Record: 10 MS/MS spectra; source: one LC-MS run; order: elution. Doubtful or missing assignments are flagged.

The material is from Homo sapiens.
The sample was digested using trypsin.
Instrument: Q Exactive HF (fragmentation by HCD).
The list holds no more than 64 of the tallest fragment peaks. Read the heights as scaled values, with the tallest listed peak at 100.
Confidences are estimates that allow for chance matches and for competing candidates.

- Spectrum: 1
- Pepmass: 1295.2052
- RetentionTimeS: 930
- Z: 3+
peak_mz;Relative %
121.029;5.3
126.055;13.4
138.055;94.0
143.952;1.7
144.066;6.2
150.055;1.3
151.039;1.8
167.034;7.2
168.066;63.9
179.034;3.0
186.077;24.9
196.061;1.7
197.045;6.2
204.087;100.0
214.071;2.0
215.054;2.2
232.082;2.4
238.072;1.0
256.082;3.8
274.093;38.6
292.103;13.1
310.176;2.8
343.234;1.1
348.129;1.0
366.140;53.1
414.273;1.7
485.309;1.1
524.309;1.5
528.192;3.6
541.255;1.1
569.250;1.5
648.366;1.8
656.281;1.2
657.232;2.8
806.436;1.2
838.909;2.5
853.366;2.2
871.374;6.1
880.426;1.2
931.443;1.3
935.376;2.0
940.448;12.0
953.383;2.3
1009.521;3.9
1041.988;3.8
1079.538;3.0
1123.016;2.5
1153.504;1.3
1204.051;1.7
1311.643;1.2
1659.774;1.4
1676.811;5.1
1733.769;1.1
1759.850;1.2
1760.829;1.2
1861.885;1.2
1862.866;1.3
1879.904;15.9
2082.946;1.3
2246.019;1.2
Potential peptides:
1. VTAC[Carbamidomethyl]HSSQPN[Glycan:HexNAc4Hex5NeuAc2]ATLYK with an M+2 precursor, 90%
Mods: carbamidomethylation on C4 and an N-glycan of composition HexNAc4Hex5NeuAc2 on N10
Protein: Thyroxine-binding globulin (SERPINA7, P05543)
Protein positions: 27-41
Assigned peaks:
m/z 204.087: oxonium HexNAc
m/z 138.055: oxonium HexNAc fragment
m/z 168.066: oxonium HexNAc-2H2O
m/z 366.140: oxonium HexHexNAc
m/z 274.093: oxonium NeuAc-H2O
m/z 186.077: oxonium HexNAc-H2O
m/z 1879.904: Y1
m/z 292.103: oxonium NeuAc
m/z 940.448: Y1^2
m/z 144.066: oxonium HexNAc fragment
m/z 871.374: b8
m/z 1676.811: Y0
m/z 1041.988: Y2^2
m/z 528.192: oxonium Hex2HexNAc
m/z 657.232: oxonium HexHexNAcNeuAc
m/z 310.176: y2
m/z 1123.016: Y3^2
m/z 838.909: Y0^2
m/z 853.366: b8-18
m/z 1204.051: Y4^2
m/z 569.250: b5
m/z 524.309: y4
m/z 1153.504: b11
m/z 2082.946: Y2
m/z 656.281: b6
m/z 806.436: y7
m/z 541.255: a5

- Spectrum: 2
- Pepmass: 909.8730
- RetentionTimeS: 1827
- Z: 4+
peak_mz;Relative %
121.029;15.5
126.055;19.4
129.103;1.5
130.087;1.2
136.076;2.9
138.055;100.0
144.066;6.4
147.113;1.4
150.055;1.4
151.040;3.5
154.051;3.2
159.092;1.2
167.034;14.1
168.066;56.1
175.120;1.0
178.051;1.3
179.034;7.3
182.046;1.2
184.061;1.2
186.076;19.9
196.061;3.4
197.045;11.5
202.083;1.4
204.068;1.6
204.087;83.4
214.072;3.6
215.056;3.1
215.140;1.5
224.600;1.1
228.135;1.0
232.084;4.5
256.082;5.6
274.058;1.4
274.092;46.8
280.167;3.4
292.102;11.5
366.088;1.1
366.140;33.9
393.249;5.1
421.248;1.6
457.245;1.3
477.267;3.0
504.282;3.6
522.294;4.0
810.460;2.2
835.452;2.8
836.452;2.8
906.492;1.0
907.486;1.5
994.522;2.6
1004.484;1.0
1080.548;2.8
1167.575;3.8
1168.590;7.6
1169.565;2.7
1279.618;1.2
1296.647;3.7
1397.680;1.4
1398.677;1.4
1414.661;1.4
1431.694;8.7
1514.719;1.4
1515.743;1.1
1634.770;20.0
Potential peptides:
1. LNAENN[Glycan:HexNAc4Hex5NeuAc2]ATFYFK, 90%
Mods: an N-glycan of composition HexNAc4Hex5NeuAc2 on N6
Precursor error: +2.0 ppm
Protein: Kininogen-1 (KNG1, P01042)
Protein positions: 289-300
Assigned peaks:
m/z 138.055: oxonium HexNAc fragment
m/z 204.087: oxonium HexNAc
m/z 168.066: oxonium HexNAc-2H2O
m/z 274.092: oxonium NeuAc-H2O
m/z 366.140: oxonium HexHexNAc
m/z 1634.770: Y1
m/z 186.076: oxonium HexNAc-H2O
m/z 292.102: oxonium NeuAc
m/z 1431.694: Y0
m/z 144.066: oxonium HexNAc fragment
m/z 136.076: Y immonium
m/z 129.103: y1-18
m/z 147.113: y1
m/z 457.245: y3
m/z 130.087: y1-17
m/z 1004.484: y8
m/z 228.135: b2

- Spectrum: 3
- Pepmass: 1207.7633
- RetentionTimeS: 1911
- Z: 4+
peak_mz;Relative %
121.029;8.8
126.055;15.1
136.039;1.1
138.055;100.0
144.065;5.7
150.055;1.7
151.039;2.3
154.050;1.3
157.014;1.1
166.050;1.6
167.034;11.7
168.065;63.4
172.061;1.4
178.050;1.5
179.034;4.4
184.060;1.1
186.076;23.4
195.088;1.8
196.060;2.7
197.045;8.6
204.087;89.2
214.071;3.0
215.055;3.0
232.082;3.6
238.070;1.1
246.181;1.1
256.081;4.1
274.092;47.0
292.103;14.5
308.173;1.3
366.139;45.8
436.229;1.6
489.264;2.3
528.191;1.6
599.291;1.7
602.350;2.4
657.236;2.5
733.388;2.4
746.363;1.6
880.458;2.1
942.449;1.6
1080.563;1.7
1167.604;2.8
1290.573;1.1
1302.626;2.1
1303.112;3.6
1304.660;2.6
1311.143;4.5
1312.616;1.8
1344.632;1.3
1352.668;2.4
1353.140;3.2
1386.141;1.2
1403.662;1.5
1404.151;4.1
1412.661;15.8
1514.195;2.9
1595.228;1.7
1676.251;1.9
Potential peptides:
1. HGIQYFNN[Glycan:HexNAc4Hex5NeuAc2]NTQHSSLFMLNEVK with an M+2 precursor, 90%
Mods: an N-glycan of composition HexNAc4Hex5NeuAc2 on N8
Protein: Kininogen-1 (KNG1, P01042)
Protein positions: 162-183
Assigned peaks:
m/z 138.055: oxonium HexNAc fragment
m/z 204.087: oxonium HexNAc
m/z 168.065: oxonium HexNAc-2H2O
m/z 274.092: oxonium NeuAc-H2O
m/z 366.139: oxonium HexHexNAc
m/z 186.076: oxonium HexNAc-H2O
m/z 1412.661: Y1^2
m/z 292.103: oxonium NeuAc
m/z 144.065: oxonium HexNAc fragment
m/z 1311.143: Y0^2
m/z 1514.195: Y2^2
m/z 1167.604: y10
m/z 1304.660: y11
m/z 657.236: oxonium HexHexNAcNeuAc
m/z 602.350: y5
m/z 733.388: y6
m/z 489.264: y4
m/z 880.458: y7
m/z 1676.251: Y4^2
m/z 195.088: b2
m/z 1080.563: y9
m/z 1595.228: Y3^2
m/z 599.291: b5
m/z 746.363: b6
m/z 528.191: oxonium Hex2HexNAc
m/z 436.229: b4
m/z 308.173: b3
m/z 246.181: y2

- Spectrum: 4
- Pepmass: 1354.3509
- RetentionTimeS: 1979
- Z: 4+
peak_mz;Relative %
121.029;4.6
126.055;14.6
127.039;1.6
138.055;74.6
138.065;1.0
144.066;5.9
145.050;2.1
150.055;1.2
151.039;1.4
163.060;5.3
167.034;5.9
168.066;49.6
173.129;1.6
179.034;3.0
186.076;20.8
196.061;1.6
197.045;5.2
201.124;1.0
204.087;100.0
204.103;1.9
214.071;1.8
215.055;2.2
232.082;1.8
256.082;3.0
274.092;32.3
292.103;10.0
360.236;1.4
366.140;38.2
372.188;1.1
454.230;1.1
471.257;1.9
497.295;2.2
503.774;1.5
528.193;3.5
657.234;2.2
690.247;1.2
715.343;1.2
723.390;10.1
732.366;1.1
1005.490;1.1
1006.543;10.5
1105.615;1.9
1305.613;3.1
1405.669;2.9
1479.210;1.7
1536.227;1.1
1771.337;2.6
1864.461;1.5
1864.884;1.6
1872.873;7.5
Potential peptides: unknown

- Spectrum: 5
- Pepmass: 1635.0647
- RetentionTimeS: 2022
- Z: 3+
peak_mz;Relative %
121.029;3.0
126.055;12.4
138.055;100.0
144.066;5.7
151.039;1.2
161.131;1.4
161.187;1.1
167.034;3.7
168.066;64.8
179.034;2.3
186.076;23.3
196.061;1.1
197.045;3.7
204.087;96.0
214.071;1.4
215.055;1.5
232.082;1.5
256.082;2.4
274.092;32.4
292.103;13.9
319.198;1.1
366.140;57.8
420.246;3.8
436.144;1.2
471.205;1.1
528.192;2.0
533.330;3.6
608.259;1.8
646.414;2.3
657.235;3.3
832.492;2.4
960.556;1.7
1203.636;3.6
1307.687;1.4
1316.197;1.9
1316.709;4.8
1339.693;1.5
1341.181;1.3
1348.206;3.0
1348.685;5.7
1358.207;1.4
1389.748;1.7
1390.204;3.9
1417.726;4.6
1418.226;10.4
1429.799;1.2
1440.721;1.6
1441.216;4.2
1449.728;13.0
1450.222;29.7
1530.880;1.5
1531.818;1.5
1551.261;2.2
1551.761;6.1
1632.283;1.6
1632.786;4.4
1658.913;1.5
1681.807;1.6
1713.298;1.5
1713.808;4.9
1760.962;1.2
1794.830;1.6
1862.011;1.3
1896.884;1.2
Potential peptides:
1. M[Oxidation]VSHHNLTTGATLINEQWLLTTAK plus an N-glycan near 2206 Da; its composition is open, taking the precursor as the M+2 isotope peak, 90%
Assigned peaks:
m/z 138.055: oxonium HexNAc fragment
m/z 204.087: oxonium HexNAc
m/z 168.066: oxonium HexNAc-2H2O
m/z 366.140: oxonium HexHexNAc
m/z 274.092: oxonium NeuAc-H2O
m/z 1450.222: Y1^2 13C
m/z 186.076: oxonium HexNAc-H2O
m/z 292.103: oxonium NeuAc
m/z 1449.728: Y1^2
m/z 1551.761: Y2^2 13C
m/z 144.066: oxonium HexNAc fragment
m/z 1316.709: y11
m/z 1632.786: Y3^2 13C
m/z 420.246: y4
m/z 533.330: y5
m/z 1203.636: y10
m/z 657.235: oxonium HexHexNAcNeuAc
m/z 1348.206: Y0^2
m/z 832.492: y7
m/z 646.414: y6
m/z 1551.261: Y2^2
m/z 528.192: oxonium Hex2HexNAc
m/z 608.259: b5
m/z 960.556: y8
m/z 1632.283: Y3^2
m/z 1658.913: y15
m/z 1429.799: y12
m/z 319.198: y3
m/z 471.205: b4

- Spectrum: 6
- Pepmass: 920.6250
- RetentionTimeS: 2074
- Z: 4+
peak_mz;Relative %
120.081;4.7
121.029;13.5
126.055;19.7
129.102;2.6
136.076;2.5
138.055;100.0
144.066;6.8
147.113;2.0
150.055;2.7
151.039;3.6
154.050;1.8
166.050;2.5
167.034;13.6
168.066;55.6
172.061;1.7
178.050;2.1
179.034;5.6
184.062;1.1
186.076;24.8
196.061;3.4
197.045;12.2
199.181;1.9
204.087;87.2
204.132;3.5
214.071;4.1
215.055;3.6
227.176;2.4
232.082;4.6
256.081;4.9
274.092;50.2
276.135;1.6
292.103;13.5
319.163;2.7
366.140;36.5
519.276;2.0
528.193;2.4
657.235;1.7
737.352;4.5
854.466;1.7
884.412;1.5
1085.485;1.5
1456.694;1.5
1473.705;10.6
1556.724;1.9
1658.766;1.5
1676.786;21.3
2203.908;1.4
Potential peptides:
1. GAFISN[Glycan:HexNAc4Hex5NeuAc2]FSMTVDGK with an M+1 precursor, 90%
Mods: an N-glycan of composition HexNAc4Hex5NeuAc2 on N6
Protein: Inter-alpha-trypsin inhibitor heavy chain H2 (ITIH2, P19823)
Protein positions: 113-126
Assigned peaks:
m/z 138.055: oxonium HexNAc fragment
m/z 204.087: oxonium HexNAc
m/z 168.066: oxonium HexNAc-2H2O
m/z 274.092: oxonium NeuAc-H2O
m/z 366.140: oxonium HexHexNAc
m/z 186.076: oxonium HexNAc-H2O
m/z 1676.786: Y1
m/z 292.103: oxonium NeuAc
m/z 1473.705: Y0
m/z 144.066: oxonium HexNAc fragment
m/z 120.081: F immonium
m/z 737.352: b7
m/z 204.132: y2
m/z 319.163: y3
m/z 129.102: y1-18
m/z 528.193: oxonium Hex2HexNAc
m/z 147.113: y1
m/z 519.276: y5
m/z 657.235: oxonium HexHexNAcNeuAc
m/z 276.135: b3
m/z 884.412: y8
m/z 1085.485: y10

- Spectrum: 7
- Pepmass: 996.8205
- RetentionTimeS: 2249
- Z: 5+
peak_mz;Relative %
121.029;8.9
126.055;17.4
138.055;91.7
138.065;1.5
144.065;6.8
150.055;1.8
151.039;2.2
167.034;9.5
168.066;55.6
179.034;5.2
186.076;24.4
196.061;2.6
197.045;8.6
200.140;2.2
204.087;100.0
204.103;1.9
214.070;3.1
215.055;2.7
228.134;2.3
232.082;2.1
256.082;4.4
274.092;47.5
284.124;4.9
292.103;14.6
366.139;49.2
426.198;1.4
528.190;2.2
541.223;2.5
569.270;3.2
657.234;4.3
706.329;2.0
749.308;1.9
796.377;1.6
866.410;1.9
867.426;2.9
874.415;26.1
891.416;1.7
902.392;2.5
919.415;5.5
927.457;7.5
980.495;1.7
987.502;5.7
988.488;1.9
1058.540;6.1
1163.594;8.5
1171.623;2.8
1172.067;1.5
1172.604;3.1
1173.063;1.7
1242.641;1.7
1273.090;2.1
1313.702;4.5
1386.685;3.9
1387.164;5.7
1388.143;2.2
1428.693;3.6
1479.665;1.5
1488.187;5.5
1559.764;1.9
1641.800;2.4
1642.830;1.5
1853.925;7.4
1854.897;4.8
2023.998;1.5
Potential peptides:
1. NISDGFDGIPDNVDAALALPAHSYSGR carrying about 2206 Da of N-glycan of unsettled composition, taking the precursor as the M+2 isotope peak, 90%
Assigned peaks:
m/z 204.087: oxonium HexNAc
m/z 138.055: oxonium HexNAc fragment
m/z 168.066: oxonium HexNAc-2H2O
m/z 366.139: oxonium HexHexNAc
m/z 274.092: oxonium NeuAc-H2O
m/z 874.415: y8
m/z 186.076: oxonium HexNAc-H2O
m/z 292.103: oxonium NeuAc
m/z 927.457: y18^2
m/z 1853.925: y18
m/z 144.065: oxonium HexNAc fragment
m/z 1058.540: y10
m/z 987.502: y9
m/z 1488.187: Y1^2
m/z 919.415: b9
m/z 1313.702: y13
m/z 657.234: oxonium HexHexNAcNeuAc
m/z 1386.685: Y0^2
m/z 569.270: y5
m/z 1171.623: y11
m/z 902.392: b9-17
m/z 541.223: internal PDNVD
m/z 228.134: b2
m/z 200.140: a2
m/z 528.190: oxonium Hex2HexNAc
m/z 1273.090: y25^2
m/z 706.329: y6
m/z 749.308: b7
m/z 891.416: a9
m/z 1242.641: y12
m/z 1172.067: y23^2
m/z 2023.998: y20
m/z 426.198: internal PDNV

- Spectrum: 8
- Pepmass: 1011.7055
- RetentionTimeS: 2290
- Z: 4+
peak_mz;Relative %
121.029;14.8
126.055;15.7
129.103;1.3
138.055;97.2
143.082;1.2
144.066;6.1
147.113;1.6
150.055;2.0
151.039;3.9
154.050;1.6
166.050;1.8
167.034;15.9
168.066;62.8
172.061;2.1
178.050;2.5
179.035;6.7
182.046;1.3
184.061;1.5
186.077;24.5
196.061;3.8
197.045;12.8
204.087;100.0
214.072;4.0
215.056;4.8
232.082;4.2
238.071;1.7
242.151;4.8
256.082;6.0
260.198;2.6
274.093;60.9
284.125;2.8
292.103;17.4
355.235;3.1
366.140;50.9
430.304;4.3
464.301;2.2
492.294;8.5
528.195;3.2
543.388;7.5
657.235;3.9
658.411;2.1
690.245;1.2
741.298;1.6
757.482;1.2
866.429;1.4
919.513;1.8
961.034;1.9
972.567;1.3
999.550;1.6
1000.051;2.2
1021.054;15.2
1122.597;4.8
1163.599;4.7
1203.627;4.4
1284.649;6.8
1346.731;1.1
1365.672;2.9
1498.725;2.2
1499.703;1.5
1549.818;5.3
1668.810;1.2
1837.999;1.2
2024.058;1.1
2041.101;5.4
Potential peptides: no confident match

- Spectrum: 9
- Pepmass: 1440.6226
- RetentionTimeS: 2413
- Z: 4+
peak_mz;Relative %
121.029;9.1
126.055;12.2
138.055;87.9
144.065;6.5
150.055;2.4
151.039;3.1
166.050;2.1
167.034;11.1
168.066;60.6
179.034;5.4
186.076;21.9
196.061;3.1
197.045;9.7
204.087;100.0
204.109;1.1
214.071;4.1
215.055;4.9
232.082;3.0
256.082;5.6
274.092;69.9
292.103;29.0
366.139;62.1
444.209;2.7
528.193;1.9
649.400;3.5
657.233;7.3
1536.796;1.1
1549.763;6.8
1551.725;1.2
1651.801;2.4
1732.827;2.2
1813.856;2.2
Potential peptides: none found

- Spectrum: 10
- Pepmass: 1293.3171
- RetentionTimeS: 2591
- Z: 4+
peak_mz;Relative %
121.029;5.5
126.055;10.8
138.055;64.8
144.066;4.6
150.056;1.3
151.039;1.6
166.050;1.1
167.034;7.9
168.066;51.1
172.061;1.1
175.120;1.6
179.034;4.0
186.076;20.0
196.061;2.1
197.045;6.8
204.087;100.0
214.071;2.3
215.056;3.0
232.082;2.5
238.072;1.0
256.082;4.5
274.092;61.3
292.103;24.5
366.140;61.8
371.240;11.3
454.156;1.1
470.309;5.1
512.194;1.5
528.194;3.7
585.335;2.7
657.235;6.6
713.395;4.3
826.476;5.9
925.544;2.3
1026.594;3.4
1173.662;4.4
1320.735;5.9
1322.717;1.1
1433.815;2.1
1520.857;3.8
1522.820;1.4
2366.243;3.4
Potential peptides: not identified